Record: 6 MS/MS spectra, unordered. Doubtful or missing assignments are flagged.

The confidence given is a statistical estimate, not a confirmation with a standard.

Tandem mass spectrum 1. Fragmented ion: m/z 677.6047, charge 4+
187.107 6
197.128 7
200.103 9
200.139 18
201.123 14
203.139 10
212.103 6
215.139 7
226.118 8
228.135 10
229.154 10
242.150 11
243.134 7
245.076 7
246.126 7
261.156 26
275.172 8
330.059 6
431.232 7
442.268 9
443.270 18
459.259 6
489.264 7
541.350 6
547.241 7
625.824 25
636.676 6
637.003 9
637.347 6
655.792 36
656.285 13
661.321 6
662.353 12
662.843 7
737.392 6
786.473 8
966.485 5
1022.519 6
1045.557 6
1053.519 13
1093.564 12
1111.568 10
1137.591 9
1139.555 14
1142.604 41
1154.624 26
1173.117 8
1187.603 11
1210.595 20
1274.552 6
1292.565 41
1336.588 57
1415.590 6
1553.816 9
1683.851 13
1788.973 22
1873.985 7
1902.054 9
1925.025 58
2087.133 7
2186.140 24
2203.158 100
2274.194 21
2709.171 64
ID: unknown

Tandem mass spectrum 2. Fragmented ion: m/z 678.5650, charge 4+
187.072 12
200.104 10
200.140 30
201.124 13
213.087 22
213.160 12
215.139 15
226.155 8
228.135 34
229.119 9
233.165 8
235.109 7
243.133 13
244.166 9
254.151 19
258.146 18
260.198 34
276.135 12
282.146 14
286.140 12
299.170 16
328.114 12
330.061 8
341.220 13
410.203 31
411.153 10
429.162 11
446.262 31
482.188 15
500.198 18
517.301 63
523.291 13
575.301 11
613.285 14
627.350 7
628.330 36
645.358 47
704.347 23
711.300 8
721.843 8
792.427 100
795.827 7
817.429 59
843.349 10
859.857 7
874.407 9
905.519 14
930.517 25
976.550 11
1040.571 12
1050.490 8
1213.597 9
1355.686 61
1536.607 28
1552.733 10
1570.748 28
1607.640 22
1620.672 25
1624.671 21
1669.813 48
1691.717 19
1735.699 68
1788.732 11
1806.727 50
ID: DPDTAIDDAQVELDAQALFQAGELK with a calcium ion in place of two protons (+37.947 Da); the site is not settled
How sure: probable, 90%
Lower-ranked matches: none found
Identified fragments:
792.427 → y7+
1735.699 → b16+
517.301 → y5+
1806.727 → b17+
1669.813 → y15+
645.358 → y6+
628.330 → y6-NH3+
260.198 → y2+
228.135 → QV internal
446.262 → y4+
200.140 → QV-CO internal
1536.607 → b14+
1570.748 → y14+
213.087 → b2+
1607.640 → b15+
500.198 → b5+
299.170 → AQV internal
482.188 → b5-H2O+
215.139 → EL-CO internal
613.285 → b6+
905.519 → y8+
201.124 → ID-CO internal
243.133 → EL internal
187.072 → DA internal
328.114 → b3+
276.135 → FQ internal
429.162 → b4+
1788.732 → b17-H2O+
976.550 → y9+
1552.733 → y14-H2O+
200.104 → AQ internal
411.153 → b4-H2O+
229.119 → ID internal
627.350 → y6-H2O+

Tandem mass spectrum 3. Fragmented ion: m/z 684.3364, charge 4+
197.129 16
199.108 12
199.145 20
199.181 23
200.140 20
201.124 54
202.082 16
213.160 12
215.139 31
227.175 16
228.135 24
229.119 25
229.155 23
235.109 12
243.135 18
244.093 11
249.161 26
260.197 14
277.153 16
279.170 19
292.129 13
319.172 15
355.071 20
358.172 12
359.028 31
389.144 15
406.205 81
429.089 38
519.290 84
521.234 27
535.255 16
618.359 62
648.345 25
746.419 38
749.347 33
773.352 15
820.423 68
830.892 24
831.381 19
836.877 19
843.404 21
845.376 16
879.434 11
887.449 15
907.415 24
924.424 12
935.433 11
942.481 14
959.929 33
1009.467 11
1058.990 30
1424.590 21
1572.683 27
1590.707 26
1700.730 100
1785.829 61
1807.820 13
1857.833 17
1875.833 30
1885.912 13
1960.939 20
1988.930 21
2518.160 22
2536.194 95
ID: VVGGQEATPNTWPWQVSLQVLSSGR with a calcium ion in place of two protons (+37.947 Da) (unlocalised)
How sure: uncertain, 40%
Lower-ranked matches: none found
Identified fragments:
2536.194 → y23+
519.290 → y5+
406.205 → y4+
618.359 → y6+
746.419 → y7+
1875.833 → b17+
2518.160 → y23-H2O+
1988.930 → b18+
1960.939 → a18+
199.145 → b2+
1857.833 → b17-H2O+
319.172 → y3+

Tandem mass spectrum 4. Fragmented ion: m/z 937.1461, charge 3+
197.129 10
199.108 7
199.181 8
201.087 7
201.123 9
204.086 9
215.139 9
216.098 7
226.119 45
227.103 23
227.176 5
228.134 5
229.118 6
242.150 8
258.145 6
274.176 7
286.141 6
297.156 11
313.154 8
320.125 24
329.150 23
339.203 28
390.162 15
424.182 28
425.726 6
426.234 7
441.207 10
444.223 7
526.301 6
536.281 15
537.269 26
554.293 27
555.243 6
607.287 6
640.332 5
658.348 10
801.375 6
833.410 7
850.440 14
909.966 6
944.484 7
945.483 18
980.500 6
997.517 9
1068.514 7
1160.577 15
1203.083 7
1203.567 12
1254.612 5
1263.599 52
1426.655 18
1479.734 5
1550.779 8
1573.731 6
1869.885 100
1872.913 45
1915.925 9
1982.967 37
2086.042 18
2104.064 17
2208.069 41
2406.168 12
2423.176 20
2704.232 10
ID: QSPQLPQAFYPVEHPVDVAFGDILAA
How sure: probable, 90%
Lower-ranked matches: none found
Calculated monoisotopic mass: 2808.4123 Da
Mass error: +1.5 ppm
Identified fragments:
339.203 → PQL internal
424.182 → b4-NH3+
554.293 → b5+
537.269 → b5-NH3+
320.125 → FGD internal
2423.176 → b22+
2086.042 → b19-H2O+
2104.064 → b19+
536.281 → b5-H2O+
1160.577 → b10+
850.440 → b8+
1203.567 → b22-NH3++
2406.168 → b22-NH3+
297.156 → PQA internal
441.207 → b4+
997.517 → b9+
1915.925 → b17-H2O+
313.154 → b3+
833.410 → b8-NH3+
426.234 → SPQL internal
216.098 → b2+
1203.083 → b22-H2O++
274.176 → y3+
444.223 → PQAF internal
286.141 → DVA internal
607.287 → PQAFY internal
526.301 → a5+
980.500 → y18++
909.966 → b16++

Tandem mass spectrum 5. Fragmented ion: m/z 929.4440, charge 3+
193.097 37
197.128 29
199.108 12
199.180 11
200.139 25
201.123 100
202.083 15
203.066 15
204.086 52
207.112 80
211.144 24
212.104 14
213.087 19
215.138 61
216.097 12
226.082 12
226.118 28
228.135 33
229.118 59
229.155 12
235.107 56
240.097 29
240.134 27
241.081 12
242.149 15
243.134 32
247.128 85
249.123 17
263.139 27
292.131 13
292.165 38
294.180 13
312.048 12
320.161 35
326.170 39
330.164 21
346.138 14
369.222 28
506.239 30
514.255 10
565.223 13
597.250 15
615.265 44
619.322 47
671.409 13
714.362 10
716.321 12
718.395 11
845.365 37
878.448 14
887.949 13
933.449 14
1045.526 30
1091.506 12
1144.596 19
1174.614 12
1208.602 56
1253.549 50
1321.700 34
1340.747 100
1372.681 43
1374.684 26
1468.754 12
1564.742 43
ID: SFSNEC[Carbamidomethyl]LGTTRPITPIDSSDFTLDI
How sure: probable, 90%
Lower-ranked matches: none found
Calculated monoisotopic mass: 2785.3116 Da
Mass error: -0.5 ppm
Identified fragments:
247.128 → y2+
207.112 → a2+
229.118 → y2-H2O+
235.107 → b2+
1253.549 → b11+
1564.742 → b14+
326.170 → PID internal
330.164 → TLD internal
887.949 → b16++
565.223 → b5+

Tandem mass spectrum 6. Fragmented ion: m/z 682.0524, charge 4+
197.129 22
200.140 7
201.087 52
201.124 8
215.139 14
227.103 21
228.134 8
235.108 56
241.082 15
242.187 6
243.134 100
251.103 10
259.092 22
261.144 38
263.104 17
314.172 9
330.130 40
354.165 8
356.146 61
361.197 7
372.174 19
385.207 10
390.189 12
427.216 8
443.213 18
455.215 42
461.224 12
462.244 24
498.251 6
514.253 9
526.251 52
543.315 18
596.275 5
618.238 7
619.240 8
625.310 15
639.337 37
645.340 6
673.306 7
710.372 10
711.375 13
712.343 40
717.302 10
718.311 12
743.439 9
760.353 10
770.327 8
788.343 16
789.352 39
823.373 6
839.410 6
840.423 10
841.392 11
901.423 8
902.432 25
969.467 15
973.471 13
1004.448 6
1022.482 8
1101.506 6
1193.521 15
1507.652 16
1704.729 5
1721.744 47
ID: GQELAFPLSPDWQVDYESYTWR, carrying a calcium ion in place of two protons (+37.947 Da) at an undetermined site
How sure: uncertain, 40%
Lower-ranked matches: none found
Identified fragments:
1721.744 → b15+
712.343 → y5+
462.244 → y3+
1507.652 → b13+
625.310 → y4+
1193.521 → b11+
841.392 → y6+
361.197 → y2+
1004.448 → y7+
823.373 → y6-H2O+
1704.729 → b15-NH3+

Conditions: The origin of the sample is Mus musculus. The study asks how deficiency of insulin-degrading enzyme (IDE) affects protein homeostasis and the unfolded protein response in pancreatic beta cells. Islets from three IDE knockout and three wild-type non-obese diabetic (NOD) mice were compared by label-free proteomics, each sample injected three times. Protein cleavage by trypsin. Measurements were performed with timsTOF as the instrument. Peaks come from MaxQuant's processed lists, in which most multiply charged fragments are given as 1+.